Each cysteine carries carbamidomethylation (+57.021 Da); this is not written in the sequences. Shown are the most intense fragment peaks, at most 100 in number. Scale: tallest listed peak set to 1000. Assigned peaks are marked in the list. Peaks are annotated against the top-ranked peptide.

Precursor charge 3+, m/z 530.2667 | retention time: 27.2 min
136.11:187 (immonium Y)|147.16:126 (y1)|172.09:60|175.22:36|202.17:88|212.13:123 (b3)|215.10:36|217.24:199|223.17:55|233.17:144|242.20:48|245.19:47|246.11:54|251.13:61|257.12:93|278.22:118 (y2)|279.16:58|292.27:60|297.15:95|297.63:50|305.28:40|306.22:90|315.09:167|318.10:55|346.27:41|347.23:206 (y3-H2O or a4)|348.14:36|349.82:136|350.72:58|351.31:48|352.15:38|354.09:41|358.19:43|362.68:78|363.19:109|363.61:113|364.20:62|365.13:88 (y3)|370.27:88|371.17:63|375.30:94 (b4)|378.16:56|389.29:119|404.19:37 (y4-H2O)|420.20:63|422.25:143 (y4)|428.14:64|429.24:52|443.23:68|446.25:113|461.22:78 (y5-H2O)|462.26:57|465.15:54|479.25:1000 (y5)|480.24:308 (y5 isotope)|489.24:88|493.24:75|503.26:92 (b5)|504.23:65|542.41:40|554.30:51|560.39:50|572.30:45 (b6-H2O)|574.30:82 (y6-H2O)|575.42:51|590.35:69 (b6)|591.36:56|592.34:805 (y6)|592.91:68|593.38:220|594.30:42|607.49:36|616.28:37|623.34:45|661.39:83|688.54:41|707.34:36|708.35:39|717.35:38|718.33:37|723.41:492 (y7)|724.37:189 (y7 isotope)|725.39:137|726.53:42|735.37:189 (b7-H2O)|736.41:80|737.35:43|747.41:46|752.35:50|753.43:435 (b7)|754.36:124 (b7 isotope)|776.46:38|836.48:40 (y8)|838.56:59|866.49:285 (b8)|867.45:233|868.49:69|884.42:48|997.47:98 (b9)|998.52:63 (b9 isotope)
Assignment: GGPYKSYIMLGGSMK
Chance of being right: 99%
Modifications: none | Share of listed intensity explained: 52% | Source protein: CHRD domain-containing protein (CHLRE_12g533150v5, A8IVS3) | Protein's organism: Chlamydomonas reinhardtii | Measured neutral mass: 1587.778 Da | Residues whose order the peaks leave open: G1-P3

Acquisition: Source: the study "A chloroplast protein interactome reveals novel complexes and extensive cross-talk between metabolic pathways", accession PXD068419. The sample derives from Chlamydomonas reinhardtii. Sample details: material: cells; genotype: expressing Venus-3xFLAG-tagged chloroplast protein; treatment: anti-FLAG affinity purification; medium: TP medium, air bubbling, 150 umol photons m-2 s-1 light; extract: FLAG pull-down eluate, in-gel tryptic digest. The digestion used trypsin. The instrument used was Orbitrap Fusion Lumos. Fragments were measured at unit resolution, so match them within 0.5 m/z.